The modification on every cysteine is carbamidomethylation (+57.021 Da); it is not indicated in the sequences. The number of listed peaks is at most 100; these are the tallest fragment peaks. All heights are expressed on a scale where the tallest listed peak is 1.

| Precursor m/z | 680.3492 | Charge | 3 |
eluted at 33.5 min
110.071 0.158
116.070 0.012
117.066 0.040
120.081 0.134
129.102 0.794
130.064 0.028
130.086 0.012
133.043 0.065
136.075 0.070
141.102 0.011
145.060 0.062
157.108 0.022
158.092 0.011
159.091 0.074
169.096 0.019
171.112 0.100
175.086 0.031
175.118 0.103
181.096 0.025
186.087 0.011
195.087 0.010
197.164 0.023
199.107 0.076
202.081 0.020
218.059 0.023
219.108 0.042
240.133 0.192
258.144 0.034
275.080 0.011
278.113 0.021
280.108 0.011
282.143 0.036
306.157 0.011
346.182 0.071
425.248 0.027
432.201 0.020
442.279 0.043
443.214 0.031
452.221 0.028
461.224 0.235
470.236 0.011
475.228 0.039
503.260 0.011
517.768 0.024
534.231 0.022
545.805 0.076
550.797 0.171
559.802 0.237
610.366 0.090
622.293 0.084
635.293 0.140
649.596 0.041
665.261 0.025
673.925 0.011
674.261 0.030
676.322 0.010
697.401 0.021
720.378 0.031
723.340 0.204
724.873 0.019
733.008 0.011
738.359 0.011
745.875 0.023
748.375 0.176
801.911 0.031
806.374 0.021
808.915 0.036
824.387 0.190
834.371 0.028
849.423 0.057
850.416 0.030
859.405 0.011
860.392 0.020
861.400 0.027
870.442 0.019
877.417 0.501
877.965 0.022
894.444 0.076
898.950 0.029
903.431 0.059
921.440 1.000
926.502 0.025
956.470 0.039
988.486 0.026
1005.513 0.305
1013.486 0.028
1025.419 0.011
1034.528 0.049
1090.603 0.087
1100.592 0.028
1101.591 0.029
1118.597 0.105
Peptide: RWYEIEKIPTTFENGR
Estimated confidence: high, 99%
Next best: -
Molecular formula: C93H139N25O27
Precursor error: -0.7 ppm
Explained intensity: 67%
Protein's organism: Homo sapiens
Observed mass: 2038.026 Da
Order taken from the database: R1-E4, N14-G15
Peaks accounted for:
| m/z | ion |
|---|---|
| 120.08 | F immonium |
| 136.08 | Y immonium |
| 157.11 | y(1)-18 |
| 158.09 | y(1)-17 |
| 159.09 | W immonium |
| 171.11 | internal PT-28 |
| 175.12 | y(1) |
| 181.10 | internal PT-18 |
| 199.11 | internal PT |
| 240.13 | internal EK-18 |
| 258.14 | internal EK |
| 346.18 | y(3) |
| 452.22 | y(8)-18^2 |
| 461.22 | y(8)^2 |
| 475.23 | y(4) |
| 503.26 | b(7)^2 |
| 517.77 | y(9)^2 |
| 550.80 | b(8)-18^2 |
| 559.80 | b(8)^2 |
| 622.29 | y(5) |
| 635.29 | b(4) |
| 720.38 | a(5) |
| 723.34 | y(6) |
| 748.38 | b(5) |
| 806.37 | y(7)-18 |
| 824.39 | y(7) |
| 849.42 | a(6) |
| 859.41 | b(6)-18 |
| 860.39 | b(6)-17 |
| 877.42 | b(6) |
| 903.43 | y(8)-18 |
| 921.44 | y(8) |
| 988.49 | b(7)-17 |
| 1005.51 | b(7) |
| 1034.53 | y(9) |
| 1090.60 | a(8) |
| 1100.59 | b(8)-18 |
| 1101.59 | b(8)-18 13C |
| 1118.60 | b(8) |
Probable second peptide in the scan: SGGCFWDNGHLYREDQTSPAPGLR/4 at m/z 680.81, with b(2) 145.06, b(3) 202.08, y(4) 442.28, y(6) 610.37, y(7) 697.40, y(9) 926.50

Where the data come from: Derived from Homo sapiens. Experimental condition: material: urine; clinical group: healthy; extract: protein fraction (ultrafiltration retentate, digested); fraction: fraction 7-9; method: LC-MS/MS, Q Exactive. For these spectra the fragmentation method was HCD.